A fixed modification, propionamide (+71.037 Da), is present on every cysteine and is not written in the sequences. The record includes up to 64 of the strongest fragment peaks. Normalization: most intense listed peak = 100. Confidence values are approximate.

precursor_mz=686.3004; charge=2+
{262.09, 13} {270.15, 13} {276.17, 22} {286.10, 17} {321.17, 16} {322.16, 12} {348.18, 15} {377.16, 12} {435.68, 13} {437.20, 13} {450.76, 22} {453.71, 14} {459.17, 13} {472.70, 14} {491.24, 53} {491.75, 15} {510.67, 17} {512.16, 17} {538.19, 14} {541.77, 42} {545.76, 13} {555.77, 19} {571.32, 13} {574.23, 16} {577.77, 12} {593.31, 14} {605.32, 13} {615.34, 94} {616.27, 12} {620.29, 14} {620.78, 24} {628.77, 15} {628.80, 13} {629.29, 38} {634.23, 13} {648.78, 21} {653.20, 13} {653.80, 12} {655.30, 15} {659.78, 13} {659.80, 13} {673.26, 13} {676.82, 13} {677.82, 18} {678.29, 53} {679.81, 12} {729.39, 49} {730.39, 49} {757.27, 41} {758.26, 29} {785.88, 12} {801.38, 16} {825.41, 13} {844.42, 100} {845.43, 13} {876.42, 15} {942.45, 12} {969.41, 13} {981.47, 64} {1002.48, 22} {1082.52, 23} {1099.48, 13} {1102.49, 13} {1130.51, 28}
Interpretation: DCTHDNPLETR
Certainty: 99%
Theoretical neutral mass: 1370.5885 Da
Species: Homo sapiens
Precursor neutral mass: 1370.586 Da
Peak labels: 844.42 (y_7); 615.34 (y_5); 981.47 (y_8); 491.24 (y_8++); 729.39 (y_6); 541.77 (y_9++); 1082.52 (y_9); 276.17 (y_2); 628.80 (y_10++); 262.09 (a_2)

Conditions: The sample comes from Homo sapiens. Sample details: material: cerebral cortex; clinical group: chronic traumatic encephalopathy; extract: sarkosyl-insoluble fraction. Protease: trypsin. The peptides were measured on timsTOF Pro.